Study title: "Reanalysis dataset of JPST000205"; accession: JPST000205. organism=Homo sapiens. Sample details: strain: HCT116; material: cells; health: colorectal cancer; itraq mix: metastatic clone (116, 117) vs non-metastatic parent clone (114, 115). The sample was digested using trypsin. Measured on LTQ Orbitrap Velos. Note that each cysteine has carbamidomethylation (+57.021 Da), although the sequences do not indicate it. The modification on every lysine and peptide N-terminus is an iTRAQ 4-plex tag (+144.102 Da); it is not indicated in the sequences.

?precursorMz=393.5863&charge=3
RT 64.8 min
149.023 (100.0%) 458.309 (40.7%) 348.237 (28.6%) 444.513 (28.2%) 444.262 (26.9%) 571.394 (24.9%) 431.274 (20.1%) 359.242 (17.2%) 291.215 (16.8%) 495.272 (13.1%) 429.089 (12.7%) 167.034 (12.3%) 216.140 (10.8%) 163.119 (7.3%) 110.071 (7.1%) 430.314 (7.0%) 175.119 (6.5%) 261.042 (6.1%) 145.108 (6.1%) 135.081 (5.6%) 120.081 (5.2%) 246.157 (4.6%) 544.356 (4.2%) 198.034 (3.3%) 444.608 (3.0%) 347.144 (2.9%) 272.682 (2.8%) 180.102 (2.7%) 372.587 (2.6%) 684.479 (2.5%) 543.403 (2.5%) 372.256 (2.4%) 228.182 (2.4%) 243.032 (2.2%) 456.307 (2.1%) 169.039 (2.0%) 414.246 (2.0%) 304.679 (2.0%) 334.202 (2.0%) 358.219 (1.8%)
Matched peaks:
  291.215 y1
  348.237 y2
  495.272 y3
  304.679 y4(2+)
  246.157 b1
  359.242 b2
  458.309 b3
  571.394 b4
  684.479 b5
  431.274 y3-CH4SO
  544.356 y4-CH4SO
  272.682 y4-CH4SO(2+)
  430.314 a3
  543.403 a4
  372.256 precursor-CH4SO(3+)
  145.108 tag ion
  372.587 precursor-CH4SO(3+)+i
Top candidate: TLVLLM[+15.9949]GK
Chance of being right: 99%
Lower-ranked matches: none found
PTMs: oxidation on M6
Chemical formula: C48[13C]6H99N11[15N]2O13S
Calculated mass: 1177.7348 Da
Intensity explained: 44%
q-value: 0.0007
Order taken from the database: none